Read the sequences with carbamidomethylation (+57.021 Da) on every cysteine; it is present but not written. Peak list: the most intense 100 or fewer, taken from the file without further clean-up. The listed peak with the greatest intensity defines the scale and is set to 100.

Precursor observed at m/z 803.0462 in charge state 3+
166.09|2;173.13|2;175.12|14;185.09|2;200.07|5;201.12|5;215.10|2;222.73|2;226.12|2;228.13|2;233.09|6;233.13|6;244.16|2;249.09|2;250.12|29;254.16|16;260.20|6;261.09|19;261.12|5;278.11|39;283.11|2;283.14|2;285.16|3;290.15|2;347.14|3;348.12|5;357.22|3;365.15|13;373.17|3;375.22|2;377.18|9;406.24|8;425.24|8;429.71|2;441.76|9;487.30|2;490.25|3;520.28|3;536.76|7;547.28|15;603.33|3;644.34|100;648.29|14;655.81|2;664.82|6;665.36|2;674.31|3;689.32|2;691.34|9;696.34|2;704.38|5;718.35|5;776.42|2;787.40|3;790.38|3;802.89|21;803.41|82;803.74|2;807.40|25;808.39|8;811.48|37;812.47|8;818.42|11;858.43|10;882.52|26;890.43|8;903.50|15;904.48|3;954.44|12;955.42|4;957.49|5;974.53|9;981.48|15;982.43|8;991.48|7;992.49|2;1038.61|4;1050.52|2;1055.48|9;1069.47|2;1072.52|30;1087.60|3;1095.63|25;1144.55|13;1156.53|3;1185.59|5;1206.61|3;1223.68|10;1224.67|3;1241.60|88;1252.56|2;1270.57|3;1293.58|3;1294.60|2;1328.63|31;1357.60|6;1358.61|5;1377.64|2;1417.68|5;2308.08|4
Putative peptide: KDLYGNIVM(ox)SGGTTM(ox)YPGLSDR [almost certain]
PTMs: oxidation on M9 and oxidation on M15
Chemical formula: C102H163N27O36S2
Theoretical neutral mass: 2406.1195 Da
Error: -1.2 ppm
Measured neutral mass: 2406.117 Da
Residues the ladder does not order: K1-L3, G5-N6, I7-V8, G18-L19
Explained peaks: 175.12 [y1] | 226.12 [b2-H2O] | 285.16 [internal GNI] | 290.15 [y2] | 357.22 [b3] | 373.17 [internal GLSD] | 377.18 [y3] | 520.28 [b4] | 547.28 [y5] | 644.34 [y6] | 674.31 [b6-NH3] | 691.34 [b6] | 718.35 [b14-H2O++] | 787.40 [b7-NH3] | 790.38 [y7-NH3] | 807.40 [y7] | 903.50 [b8] | 954.44 [y8] | 991.48 [y9-CH4SO] | 1050.52 [b9] | 1055.48 [y9] | 1156.53 [y10] | 1252.56 [y12-H2O] | 1270.57 [y12] | 1357.60 [y13] | 1358.61 [y13 isotope]

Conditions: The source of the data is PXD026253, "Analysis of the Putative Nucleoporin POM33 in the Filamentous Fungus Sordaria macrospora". The specimen is from Sordaria macrospora. Conditions of this sample: material: mycelium; medium: biomalt maize medium (BMM), liquid; time: 3 days growth; extract: anti-TagRFP-T pulldown, in-gel tryptic digest. The proteins were cleaved with trypsin. MS used: Q Exactive HF. The peak lists were processed by MaxQuant, which moves fragments of known charge to their 1+ m/z.